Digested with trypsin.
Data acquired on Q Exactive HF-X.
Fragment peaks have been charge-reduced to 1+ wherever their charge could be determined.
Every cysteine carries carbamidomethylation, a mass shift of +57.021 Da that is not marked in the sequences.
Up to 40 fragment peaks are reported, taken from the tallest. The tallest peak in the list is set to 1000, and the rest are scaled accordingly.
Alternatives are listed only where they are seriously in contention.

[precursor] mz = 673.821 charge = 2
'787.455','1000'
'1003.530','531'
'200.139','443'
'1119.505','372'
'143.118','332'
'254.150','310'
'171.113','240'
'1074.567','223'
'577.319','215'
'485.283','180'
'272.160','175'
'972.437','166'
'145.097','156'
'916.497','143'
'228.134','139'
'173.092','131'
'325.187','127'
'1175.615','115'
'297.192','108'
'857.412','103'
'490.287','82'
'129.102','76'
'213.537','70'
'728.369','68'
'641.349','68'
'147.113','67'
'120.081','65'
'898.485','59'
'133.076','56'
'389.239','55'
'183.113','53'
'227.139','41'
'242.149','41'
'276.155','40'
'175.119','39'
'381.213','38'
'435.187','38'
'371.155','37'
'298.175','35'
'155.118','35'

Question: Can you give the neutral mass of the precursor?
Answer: 1345.627 Da, obtained as 2 × (m/z − 1.00728).

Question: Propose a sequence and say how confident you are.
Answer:
1. NIFDENEPNVR, high

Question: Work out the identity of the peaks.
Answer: a2+ (200.139), y9+ (1119.505), y4+ (485.283), y8+ (972.437), b2+ (228.134), y7+ (857.412), y6+ (728.369), imm. F (120.081), y1+ (175.119)

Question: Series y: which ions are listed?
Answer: y1, y4, y6, y7, y8 and y9.

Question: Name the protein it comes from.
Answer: coagulation factor Xa (f10.L, Q6PAG2), residues 217 to 227.

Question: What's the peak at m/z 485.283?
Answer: m/z 485.283 is assigned as y4+, that is, the last 4 residues (PNVR), charge 1+.

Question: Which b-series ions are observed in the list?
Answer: b2.